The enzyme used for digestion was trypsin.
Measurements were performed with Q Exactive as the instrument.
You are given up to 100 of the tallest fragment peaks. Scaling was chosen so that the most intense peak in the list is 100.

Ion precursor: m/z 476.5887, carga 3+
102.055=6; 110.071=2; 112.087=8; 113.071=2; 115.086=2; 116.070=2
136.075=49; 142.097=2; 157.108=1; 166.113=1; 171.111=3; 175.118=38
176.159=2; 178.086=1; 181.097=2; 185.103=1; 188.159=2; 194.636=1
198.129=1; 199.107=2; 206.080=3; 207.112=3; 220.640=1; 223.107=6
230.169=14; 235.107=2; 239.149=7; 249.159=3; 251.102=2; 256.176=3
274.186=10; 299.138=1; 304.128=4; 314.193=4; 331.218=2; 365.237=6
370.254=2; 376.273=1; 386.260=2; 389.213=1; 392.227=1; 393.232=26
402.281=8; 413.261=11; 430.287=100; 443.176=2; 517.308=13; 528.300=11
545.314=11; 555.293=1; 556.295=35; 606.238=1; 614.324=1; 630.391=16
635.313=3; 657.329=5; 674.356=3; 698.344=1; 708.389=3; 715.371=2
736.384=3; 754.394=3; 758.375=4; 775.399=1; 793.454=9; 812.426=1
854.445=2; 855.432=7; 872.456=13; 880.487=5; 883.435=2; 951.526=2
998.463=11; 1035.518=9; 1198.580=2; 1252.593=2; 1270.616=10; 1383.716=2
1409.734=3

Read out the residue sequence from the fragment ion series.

Precursor: m/z 476.5887; charge: 3+; neutral mass: 1426.744 Da.

y ions, from the C-terminus, starting at water plus a proton (19.018):
y1 175.118: +156.100 = R
y2 331.218: +156.100 = R
y3 430.287: +99.069 = V
y4 545.314: +115.027 = D
y5 674.356: +129.042 = E
y6 775.399: +101.043 = T
y7 872.456: +97.057 = P
y8 1035.518: +163.062 = Y
Between the last y ion and the whole peptide (MH+): 392.23 = Y with the terminal +229.16

b ladder, starting at 1.007 for a proton, read from the N-terminus:
b1 393.232: +392.225 = Y with the terminal +229.16
b2 556.295: +163.063 = Y
b4 754.394: +198.099 = perhaps P + T (order unknown)
b5 883.435: +129.041 = E
b6 998.463: +115.028 = D
Final b -> MH+ less water: 411.28 = an unassigned stretch

So the match is (+229.16)-YYPTEDVRR, and its mass works out to 1426.741 Da.

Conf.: 0.99
Fragment ions:
| m/z | ion |
|---|---|
| 430.287 | y3 |
| 136.075 | imm Y |
| 175.118 | y1 |
| 556.295 | b2 |
| 393.232 | b1 |
| 230.169 | cleaved tag |
| 872.456 | y7 |
| 998.463 | b6 |
| 413.261 | y3-NH3 |
| 528.300 | a2 |
| 545.314 | y4 |
| 1035.518 | y8 |
| 112.087 | imm R-NH3 |
| 855.432 | y7-NH3 |
| 102.055 | imm E |
| 365.237 | a1 |
| 657.329 | y5-NH3 |
| 758.375 | y6-NH3 |
| 314.193 | y2-NH3 |
| 256.176 | int. VR |
| 674.356 | y5 |
| 171.111 | int. PT-CO |
| 754.394 | b4 |
| 736.384 | b4-H2O |
| 443.176 | int. PTED |
| 883.435 | b5 |
| 181.097 | int. PT-H2O |
| 854.445 | y7-H2O |
| 331.218 | y2 |
| 199.107 | int. PT |
| 698.344 | int. PTEDVR |
| 157.108 | y1-H2O |
| 166.113 | y2++ |
| 775.399 | y6 |